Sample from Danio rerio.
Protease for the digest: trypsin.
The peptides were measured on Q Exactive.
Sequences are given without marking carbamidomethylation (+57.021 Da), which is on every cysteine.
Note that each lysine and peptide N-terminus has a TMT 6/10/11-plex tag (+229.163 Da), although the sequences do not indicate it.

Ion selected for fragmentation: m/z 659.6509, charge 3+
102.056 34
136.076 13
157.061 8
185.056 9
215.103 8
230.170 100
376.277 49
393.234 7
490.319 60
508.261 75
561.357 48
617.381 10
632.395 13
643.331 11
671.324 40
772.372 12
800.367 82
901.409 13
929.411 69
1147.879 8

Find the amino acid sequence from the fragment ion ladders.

Converting the precursor at m/z 659.6509 (3+) to neutral mass gives 1975.931 Da.

The y series is read from the C-terminus and starts from water plus a proton (19.018):
y1 376.277: +357.259 = K(+229.16)
y2 490.319: +114.042 = N
y3 561.357: +71.038 = A
y4 632.395: +71.038 = A
Intact peptide (MH+) less the final y ion: 1344.54 = a gap of unknown composition

b series, read from the N-terminus, starting from a proton (1.007):
b1 393.234: +392.227 = Y with the terminal +229.16
b2 508.261: +115.027 = D
b3 671.324: +163.063 = Y
b4 800.367: +129.043 = E
b5 929.411: +129.044 = E

Across the two ladders, b 929.411 to the complement of y 632.395: 416.14 = a gap of unknown composition

What the steps support is YDYEE[416.14]AANK; they leave the rest open.

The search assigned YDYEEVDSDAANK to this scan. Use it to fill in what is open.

The gap of 416.14 is VDSD, calculated 416.154.
The whole peptide comes to 1975.942 Da, against 1975.931 measured.

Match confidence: 99%
Assigned peaks: [(230.170, "tag ion"), (800.367, "b4"), (508.261, "b2"), (929.411, "b5"), (490.319, "y2"), (376.277, "y1"), (561.357, "y3"), (671.324, "b3"), (102.056, "imm E"), (632.395, "y4"), (136.076, "imm Y"), (772.372, "a4"), (643.331, "a3"), (215.103, "int(VD)"), (393.234, "b1")]